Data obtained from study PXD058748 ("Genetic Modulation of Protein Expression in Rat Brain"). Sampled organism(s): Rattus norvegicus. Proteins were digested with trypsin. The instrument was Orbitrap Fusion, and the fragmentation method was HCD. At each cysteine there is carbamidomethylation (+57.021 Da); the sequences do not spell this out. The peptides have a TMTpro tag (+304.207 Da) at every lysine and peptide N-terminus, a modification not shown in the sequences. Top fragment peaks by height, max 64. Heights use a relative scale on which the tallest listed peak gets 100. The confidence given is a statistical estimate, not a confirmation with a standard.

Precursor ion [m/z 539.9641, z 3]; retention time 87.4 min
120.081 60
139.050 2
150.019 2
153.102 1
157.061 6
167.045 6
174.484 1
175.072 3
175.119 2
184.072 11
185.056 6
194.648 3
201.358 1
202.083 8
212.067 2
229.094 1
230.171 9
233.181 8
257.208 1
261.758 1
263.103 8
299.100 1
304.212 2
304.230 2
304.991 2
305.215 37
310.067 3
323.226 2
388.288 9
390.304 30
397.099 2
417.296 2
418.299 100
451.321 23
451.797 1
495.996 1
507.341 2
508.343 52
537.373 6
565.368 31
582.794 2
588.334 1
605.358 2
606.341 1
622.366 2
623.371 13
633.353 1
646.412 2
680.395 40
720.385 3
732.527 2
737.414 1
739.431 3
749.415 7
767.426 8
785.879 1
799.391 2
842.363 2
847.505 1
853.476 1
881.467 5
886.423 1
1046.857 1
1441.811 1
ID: LFDSNNDGK
Estimated confidence: 99%
Not ruled out: none close
Mods: only the fixed ones; Calculated mass: 1616.8655 Da; Precursor mass error: +3.0 ppm; Intensity explained: 81%; Bond coverage: 8 of 8; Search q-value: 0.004; Protein match: Calbindin (Calb1, P07171); Organism: Rattus norvegicus; Neutral mass: 1616.870 Da; Residues the ladder does not order: none
Peak identities:
120.081 60 imm F
139.050 2 n/a
150.019 2 n/a
153.102 1 n/a
157.061 6 n/a
167.045 6 n/a
174.484 1 n/a
175.072 3 n/a
175.119 2 n/a
184.072 11 internal SN-H2O
185.056 6 n/a
194.648 3 n/a
201.358 1 n/a
202.083 8 internal SN
212.067 2 n/a
229.094 1 internal NN
230.171 9 n/a
233.181 8 n/a
257.208 1 n/a
261.758 1 n/a
263.103 8 internal FD
299.100 1 n/a
304.212 2 n/a
304.230 2 n/a
304.991 2 n/a
305.215 37 intact tag
310.067 3 n/a
323.226 2 n/a
388.288 9 n/a
390.304 30 a(1)
397.099 2 n/a
417.296 2 n/a
418.299 100 b(1)
451.321 23 y(1)
451.797 1 n/a
495.996 1 n/a
507.341 2 n/a
508.343 52 y(2)
537.373 6 a(2)
565.368 31 b(2)
582.794 2 n/a
588.334 1 n/a
605.358 2 y(3)-H2O
606.341 1 y(3)-NH3
622.366 2 n/a
623.371 13 y(3)
633.353 1 n/a
646.412 2 n/a
680.395 40 b(3)
720.385 3 y(4)-NH3
732.527 2 n/a
737.414 1 y(4)
739.431 3 a(4)
749.415 7 b(4)-H2O
767.426 8 b(4)
785.879 1 n/a
799.391 2 n/a
842.363 2 n/a
847.505 1 n/a
853.476 1 a(5)
881.467 5 b(5)
886.423 1 n/a
1046.857 1 n/a
1441.811 1 n/a